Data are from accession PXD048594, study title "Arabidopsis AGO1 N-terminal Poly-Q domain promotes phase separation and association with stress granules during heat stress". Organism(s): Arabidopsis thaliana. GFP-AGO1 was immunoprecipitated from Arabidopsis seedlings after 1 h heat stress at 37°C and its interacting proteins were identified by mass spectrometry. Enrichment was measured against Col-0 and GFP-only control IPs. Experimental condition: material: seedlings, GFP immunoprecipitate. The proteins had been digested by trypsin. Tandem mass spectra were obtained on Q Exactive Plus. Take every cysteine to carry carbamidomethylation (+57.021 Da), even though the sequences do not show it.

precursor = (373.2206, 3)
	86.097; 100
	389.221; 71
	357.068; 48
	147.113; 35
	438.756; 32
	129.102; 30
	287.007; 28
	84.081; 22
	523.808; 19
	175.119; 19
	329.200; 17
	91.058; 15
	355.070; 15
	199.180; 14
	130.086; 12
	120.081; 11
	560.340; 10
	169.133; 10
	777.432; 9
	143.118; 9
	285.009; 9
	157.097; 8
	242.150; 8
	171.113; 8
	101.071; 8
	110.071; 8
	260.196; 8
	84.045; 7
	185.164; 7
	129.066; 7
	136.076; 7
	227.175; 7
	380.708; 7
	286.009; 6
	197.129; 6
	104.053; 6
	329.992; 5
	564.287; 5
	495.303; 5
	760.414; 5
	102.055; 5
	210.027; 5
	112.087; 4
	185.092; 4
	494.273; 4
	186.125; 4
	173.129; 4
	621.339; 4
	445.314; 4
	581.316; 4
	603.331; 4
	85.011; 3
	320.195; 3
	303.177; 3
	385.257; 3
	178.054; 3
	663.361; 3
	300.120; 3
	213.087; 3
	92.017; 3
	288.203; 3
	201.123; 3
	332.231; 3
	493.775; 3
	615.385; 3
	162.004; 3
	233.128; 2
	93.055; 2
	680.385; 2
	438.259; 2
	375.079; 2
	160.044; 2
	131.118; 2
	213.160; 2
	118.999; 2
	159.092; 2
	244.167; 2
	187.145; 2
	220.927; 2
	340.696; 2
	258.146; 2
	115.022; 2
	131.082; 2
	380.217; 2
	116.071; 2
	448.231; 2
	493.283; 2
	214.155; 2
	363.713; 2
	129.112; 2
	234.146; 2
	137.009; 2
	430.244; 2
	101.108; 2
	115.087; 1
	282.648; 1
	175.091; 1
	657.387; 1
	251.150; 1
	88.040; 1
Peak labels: 86.097 [immonium L/I]; 389.221 [y6^2]; 438.756 [y7^2]; 523.808 [y9^2]; 175.119 [y1]; 777.432 [y6]; 242.150 [b3]; 101.071 [a2]; 129.066 [b2]; 136.076 [immonium Y]; 380.708 [y6-NH3^2]; 564.287 [y4-NH3]; 495.303 [y8^2]; 760.414 [y6-NH3]; 112.087 [immonium R-NH3]; 581.316 [y4]; 663.361 [y5-NH3]; 680.385 [y5]; 340.696 [y5^2]; 380.217 [y6-H2O^2]; 214.155 [a3]; 129.112 [immonium R]; 430.244 [y7-NH3^2]; 282.648 [y4-NH3^2]
Top hit: AGIVPVSYRR [99%]
Mods: none
Elemental formula: C50H84N16O13
Monoisotopic mass: 1116.6404 Da
Bond coverage: 7 of 9
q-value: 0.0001
Neutral mass: 1116.640 Da
Order not shown by the fragments: S7-R9